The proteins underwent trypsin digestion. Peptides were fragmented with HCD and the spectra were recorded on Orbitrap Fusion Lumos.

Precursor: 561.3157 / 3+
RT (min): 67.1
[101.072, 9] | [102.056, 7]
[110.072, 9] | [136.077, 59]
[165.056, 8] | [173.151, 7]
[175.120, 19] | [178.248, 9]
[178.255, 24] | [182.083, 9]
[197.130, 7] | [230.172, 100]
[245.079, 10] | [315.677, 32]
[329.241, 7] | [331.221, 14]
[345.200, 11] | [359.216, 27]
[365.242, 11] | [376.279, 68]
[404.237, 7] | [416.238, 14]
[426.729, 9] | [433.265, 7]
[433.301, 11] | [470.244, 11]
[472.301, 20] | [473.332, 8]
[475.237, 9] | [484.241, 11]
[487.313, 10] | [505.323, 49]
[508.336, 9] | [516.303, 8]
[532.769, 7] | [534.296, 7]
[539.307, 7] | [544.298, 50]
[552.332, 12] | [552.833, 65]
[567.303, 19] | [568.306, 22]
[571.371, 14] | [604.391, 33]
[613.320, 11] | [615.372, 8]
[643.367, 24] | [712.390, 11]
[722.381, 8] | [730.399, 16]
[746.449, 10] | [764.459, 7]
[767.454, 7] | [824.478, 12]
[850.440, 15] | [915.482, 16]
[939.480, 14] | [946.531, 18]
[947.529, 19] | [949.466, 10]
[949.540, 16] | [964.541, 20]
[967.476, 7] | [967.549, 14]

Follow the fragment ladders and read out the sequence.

The precursor ion (m/z 561.3157, charge 3+) has a neutral mass of 1680.925 Da.

y-ion series, C-terminus onward, starting at 19.018 (water plus a proton):
y1 376.279: +357.261 = K(+229.16)
y2 505.323: +129.044 = E
y3 604.391: +99.068 = V
y4 767.454: +163.063 = Y
y5 824.478: +57.024 = G
MH+ minus the last y ion: 857.45 = a gap of unknown composition

b ions in order from the N-terminus, measured from a proton (1.007):
b1 345.200: +344.193 = D with the terminal +229.16
b2 416.238: +71.038 = A
b3 544.298: +128.060 = Q
b4 643.367: +99.069 = V
b5 730.399: +87.032 = S
b7 915.482: +185.083 = possibly A + N, or G + Q (order not shown)

Across the two ladders, b 730.399 to the complement of y 824.478: 128.06 = Q

Sequence matched: (+229.16)-DAQVSQGYVEK(+229.16) (theoretical mass 1680.909 Da).

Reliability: 99%
Peaks accounted for: 101.07 immonium Q, 102.06 immonium E, 136.08 immonium Y, 230.17 tag ion, 345.20 b1, 376.28 y1, 416.24 b2, 487.31 y2-H2O, 505.32 y2, 516.30 a3, 544.30 b3, 604.39 y3, 615.37 a4, 643.37 b4, 712.39 b5-H2O, 730.40 b5, 767.45 y4, 824.48 y5, 915.48 b7